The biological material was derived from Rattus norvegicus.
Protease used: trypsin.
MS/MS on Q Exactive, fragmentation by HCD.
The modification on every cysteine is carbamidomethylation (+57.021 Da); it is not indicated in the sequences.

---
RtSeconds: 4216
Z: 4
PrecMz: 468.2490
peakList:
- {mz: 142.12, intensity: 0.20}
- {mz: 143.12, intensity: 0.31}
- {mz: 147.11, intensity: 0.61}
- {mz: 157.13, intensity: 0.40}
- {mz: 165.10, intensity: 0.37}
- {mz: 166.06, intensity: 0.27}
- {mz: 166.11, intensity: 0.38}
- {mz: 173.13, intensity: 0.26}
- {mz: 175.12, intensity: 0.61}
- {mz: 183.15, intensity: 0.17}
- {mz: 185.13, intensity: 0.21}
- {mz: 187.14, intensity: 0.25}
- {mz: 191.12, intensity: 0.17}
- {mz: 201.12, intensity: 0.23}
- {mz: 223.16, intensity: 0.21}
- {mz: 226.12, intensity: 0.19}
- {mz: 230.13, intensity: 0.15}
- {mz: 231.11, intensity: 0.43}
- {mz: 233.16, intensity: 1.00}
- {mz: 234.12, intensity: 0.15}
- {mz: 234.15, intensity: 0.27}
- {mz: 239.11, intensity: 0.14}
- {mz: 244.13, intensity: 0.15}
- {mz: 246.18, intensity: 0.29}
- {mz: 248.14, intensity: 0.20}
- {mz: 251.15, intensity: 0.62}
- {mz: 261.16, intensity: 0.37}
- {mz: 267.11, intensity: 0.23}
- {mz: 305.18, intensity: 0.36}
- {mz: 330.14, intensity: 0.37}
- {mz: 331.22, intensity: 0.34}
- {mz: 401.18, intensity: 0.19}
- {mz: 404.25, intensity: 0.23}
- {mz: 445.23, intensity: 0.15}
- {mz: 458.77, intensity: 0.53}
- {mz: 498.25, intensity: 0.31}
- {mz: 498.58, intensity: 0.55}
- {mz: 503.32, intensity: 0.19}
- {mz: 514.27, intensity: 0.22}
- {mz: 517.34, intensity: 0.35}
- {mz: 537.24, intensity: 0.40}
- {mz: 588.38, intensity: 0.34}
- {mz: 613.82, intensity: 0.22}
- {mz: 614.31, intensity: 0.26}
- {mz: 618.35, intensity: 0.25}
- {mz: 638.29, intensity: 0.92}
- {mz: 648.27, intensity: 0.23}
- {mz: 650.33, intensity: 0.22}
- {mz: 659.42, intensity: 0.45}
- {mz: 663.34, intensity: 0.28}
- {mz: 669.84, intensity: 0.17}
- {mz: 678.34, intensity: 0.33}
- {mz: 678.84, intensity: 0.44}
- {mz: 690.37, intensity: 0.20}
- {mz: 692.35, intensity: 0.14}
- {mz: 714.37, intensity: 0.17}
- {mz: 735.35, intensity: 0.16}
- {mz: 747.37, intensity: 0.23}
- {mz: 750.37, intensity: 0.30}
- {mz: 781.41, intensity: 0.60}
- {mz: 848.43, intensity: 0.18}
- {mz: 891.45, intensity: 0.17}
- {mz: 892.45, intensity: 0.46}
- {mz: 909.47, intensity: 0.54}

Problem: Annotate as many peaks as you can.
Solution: 147.11 = y1 | 781.41 = y6 | 909.47 = y7 | 892.45 = y7-NH3 | 246.18 = y2 | 618.35 = y5 | 187.14 = a2 | 514.27 = y13^3 | 503.32 = y4 | 848.43 = b8 | 714.37 = y12^2 | 891.45 = y7-H2O

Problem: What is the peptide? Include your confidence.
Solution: LTDIHGNPLQYDKEVK
How sure: secure
Next best: nothing close

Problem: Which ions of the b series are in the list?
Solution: b8.